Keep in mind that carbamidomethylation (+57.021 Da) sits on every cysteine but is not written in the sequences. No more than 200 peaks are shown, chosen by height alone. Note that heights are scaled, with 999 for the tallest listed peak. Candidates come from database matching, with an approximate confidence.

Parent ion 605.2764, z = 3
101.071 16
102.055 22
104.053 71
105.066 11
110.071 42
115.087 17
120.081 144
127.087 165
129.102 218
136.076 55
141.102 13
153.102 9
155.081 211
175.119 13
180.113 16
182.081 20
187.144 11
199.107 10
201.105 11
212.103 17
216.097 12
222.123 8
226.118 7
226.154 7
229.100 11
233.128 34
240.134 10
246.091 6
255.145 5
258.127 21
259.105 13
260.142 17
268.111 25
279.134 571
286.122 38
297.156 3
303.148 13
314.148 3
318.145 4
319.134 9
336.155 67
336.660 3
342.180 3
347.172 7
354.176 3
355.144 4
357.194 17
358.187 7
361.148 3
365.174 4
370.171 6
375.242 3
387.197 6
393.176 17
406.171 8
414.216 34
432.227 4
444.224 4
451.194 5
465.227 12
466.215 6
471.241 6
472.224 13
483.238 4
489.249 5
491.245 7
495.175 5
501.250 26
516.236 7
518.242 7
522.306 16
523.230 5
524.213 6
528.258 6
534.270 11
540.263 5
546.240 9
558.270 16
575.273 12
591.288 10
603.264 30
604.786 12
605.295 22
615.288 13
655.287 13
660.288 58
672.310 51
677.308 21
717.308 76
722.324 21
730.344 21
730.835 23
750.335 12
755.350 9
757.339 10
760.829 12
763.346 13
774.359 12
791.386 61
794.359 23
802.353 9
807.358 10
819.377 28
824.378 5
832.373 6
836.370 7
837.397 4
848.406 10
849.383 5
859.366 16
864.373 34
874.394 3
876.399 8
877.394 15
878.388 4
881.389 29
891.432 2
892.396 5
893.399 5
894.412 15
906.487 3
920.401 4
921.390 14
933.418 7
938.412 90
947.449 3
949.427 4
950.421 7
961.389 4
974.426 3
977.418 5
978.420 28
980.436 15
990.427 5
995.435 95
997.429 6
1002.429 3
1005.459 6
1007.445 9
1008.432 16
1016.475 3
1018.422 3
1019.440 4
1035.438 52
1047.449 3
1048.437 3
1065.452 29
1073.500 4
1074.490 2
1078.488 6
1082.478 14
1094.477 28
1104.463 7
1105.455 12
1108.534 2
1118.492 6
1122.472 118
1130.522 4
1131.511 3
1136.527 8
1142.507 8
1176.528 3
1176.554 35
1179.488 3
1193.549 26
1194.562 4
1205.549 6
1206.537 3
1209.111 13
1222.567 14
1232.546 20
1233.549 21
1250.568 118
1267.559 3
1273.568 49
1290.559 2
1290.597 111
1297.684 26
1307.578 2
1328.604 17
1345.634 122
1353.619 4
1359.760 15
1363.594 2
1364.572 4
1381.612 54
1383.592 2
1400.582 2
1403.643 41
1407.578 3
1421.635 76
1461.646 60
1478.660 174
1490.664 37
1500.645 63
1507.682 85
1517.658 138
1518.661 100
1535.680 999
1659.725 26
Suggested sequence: GPMKSGNFGGSRNMGGPY
Reliability: 99%
Next best: none
PTMs: none; Formula: C76H116N24O24S2; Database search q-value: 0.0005; Protein match: Heterogeneous nuclear ribonucleoproteins A2/B1 (Hnrnpa2b1, O88569); Taxon: Mus musculus; Measured neutral mass: 1812.807 Da; Order not fixed by the main ion series: G1-P2
Marked peaks: immonium M 104.053, immonium F 120.081, a2 127.087, immonium Y 136.076, b2 155.081, y1 182.081, int(PM-CO) 201.105, int(GGP) 212.103, int(PM) 229.100, int(NM) 246.091, a3 258.127, int(SGN) 259.105, int(MK) 260.142, b3-H2O 268.111, y2 279.134, b3 286.122, y3-H2O 318.145, y3 336.155, int(MKS) 347.172, int(PMK) 357.194, int(KSGN) 387.197, y4 393.176, int(SGNF) 406.171, b4 414.216, int(PMKS) 444.224, b5-H2O 483.238, b5 501.250, y5 524.213, b6-H2O 540.263, b6 558.270, int(PMKSGN) 615.288, b7-NH3 655.287, b7 672.310, b15-H2O++ 730.835, a8 791.386, y7 794.359, b8-NH3 802.353, b8 819.377, a9 848.406, b9-NH3 859.366, b9 876.399, y8 881.389, y9-H2O 920.401, y9-NH3 921.390, b10 933.418, y9 938.412, y10-H2O 977.418, y10 995.435, y11 1142.507, b12 1176.554, b13-NH3 1273.568, b13 1290.597, b14 1421.635, b15 1478.660, a16 1507.682, b16-H2O 1517.658, b16-H2O M+1 1518.661, b16 1535.680, y16 1659.725

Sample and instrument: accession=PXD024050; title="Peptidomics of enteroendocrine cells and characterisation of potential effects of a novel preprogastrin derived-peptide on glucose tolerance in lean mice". Sample from Mus musculus. Enzyme: none (no digestion step). MS/MS acquired on Q Exactive.